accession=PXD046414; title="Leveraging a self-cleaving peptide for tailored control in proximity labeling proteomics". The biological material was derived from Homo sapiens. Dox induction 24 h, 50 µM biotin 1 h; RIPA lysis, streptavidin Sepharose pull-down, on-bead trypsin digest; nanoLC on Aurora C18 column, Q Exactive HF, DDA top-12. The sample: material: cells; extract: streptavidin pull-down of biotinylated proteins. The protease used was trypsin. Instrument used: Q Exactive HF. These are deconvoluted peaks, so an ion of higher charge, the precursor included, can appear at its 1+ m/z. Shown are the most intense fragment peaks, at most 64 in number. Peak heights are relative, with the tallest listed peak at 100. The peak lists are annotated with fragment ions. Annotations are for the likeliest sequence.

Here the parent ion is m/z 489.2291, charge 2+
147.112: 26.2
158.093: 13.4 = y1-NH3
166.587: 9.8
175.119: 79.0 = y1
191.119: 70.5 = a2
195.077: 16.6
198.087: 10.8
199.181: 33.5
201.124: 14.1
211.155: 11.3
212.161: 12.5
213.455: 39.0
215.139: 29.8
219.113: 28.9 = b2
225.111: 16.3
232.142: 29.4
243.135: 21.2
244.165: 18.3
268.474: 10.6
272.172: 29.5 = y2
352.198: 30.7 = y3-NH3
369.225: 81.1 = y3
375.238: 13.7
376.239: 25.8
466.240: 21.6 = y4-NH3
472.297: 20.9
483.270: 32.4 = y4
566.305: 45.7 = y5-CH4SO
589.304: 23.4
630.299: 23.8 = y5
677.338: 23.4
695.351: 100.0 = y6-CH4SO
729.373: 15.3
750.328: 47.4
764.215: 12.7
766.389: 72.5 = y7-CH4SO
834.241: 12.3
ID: FAEM[+15.9949]NPPR (99%)
Precursor mass error: -0.0 ppm; Share of listed intensity explained: 56%; Cleavages seen: 6 of 7; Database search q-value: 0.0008; Protein's organism: Homo sapiens; Observed mass: 976.444 Da; Residues the ladder does not order: F1-A2